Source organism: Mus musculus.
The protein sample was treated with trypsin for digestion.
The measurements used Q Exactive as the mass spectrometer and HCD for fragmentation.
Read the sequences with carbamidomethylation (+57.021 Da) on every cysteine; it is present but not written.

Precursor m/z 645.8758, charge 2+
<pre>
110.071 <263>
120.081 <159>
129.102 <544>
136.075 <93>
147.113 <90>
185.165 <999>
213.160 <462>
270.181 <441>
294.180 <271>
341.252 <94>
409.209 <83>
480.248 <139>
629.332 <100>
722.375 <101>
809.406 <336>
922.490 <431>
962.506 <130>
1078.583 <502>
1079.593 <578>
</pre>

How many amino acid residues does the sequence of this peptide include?
Its length is 11 residues.

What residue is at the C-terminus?
K = lysine.

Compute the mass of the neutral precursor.
1289.737 Da = 2 × (m/z − 1.00728).

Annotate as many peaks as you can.
147.113: y_1+ +K
294.180: y_2+ +F
409.209: y_3+ +D
480.248: y_4+ +A
722.375: y_5+ +K[+114.0429]
809.406: y_6+ +S
922.490: y_7+ +L
1078.583: y_9+ +GV
213.160: b_2+ +LV
270.181: b_3+ +G
129.102: y_1-H2O+
185.165: a_2+
120.081: immonium F
1079.593: y_9+ 13C

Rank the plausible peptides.
* LVGVLSK[+114.0429]ADFK (near certain, 99%)

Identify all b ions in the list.
b2 and b3.

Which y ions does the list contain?
y1, y2, y3, y4, y5, y6, y7 and y9.